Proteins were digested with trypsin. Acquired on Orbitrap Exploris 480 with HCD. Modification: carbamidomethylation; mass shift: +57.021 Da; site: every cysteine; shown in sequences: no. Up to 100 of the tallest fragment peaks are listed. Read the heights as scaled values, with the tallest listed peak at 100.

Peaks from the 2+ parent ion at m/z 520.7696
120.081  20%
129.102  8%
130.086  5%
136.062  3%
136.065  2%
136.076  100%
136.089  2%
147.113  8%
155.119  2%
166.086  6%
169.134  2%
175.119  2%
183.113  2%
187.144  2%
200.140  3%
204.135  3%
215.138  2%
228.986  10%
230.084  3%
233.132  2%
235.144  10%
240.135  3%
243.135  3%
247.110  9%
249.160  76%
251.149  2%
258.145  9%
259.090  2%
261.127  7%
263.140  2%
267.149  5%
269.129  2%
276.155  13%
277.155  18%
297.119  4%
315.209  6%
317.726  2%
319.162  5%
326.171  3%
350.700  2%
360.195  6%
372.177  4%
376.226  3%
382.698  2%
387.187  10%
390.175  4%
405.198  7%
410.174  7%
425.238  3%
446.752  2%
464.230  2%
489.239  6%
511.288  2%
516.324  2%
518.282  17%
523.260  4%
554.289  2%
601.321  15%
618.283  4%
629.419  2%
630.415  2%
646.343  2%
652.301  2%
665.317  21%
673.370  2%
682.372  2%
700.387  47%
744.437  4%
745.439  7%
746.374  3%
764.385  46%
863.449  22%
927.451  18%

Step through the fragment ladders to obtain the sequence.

Given a precursor m/z of 520.7696 and a charge of 2+, the neutral mass equals 1039.525 Da.

Reading from the C-terminal end, the y series starts at water plus a proton (19.018):
y1 147.113: +128.095 = K
y2 276.155: +129.042 = E
y3 405.198: +129.043 = E
y4 518.282: +113.084 = L/I
y5 665.317: +147.035 = M(+15.99)
y6 764.385: +99.068 = V
y7 927.451: +163.066 = Y
Final y -> MH+: 113.08 = L/I

b series from the N-terminal end, starting value H+ (1.007):
b2 277.155: +276.148 = a gap, perhaps L/I + Y
b3 376.226: +99.071 = V
b4 523.260: +147.034 = M(+15.99)

LYVM(+15.99)LEEK, calculated mass 1039.526 Da, is the peptide that was matched. The masses do not tell L from I, so that choice is not read from the ladders.

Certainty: 0.99
Assigned peaks: 129.10 is y1-H2O | 130.09 is y1-NH3 | 136.08 is imm Y | 147.11 is y1 | 215.14 is internal LE-CO | 233.13 is internal M(+15.99)L-CO | 235.14 is internal YV-CO | 243.14 is internal LE | 247.11 is internal VM(+15.99) | 249.16 is a2 | 258.15 is y2-H2O | 261.13 is internal M(+15.99)L | 263.14 is internal YV | 276.16 is y2 | 277.16 is b2 | 350.70 is y6-CH4SO^2 | 360.20 is internal VM(+15.99)L | 372.18 is internal LEE | 376.23 is b3 | 382.70 is y6^2 | 387.19 is y3-H2O | 405.20 is y3 | 410.17 is internal YVM(+15.99) | 464.23 is y7^2 | 489.24 is internal VM(+15.99)LE | 518.28 is y4 | 523.26 is b4 | 601.32 is y5-CH4SO | 665.32 is y5 | 700.39 is y6-CH4SO | 746.37 is y6-H2O | 764.39 is y6 | 863.45 is y7-CH4SO | 927.45 is y7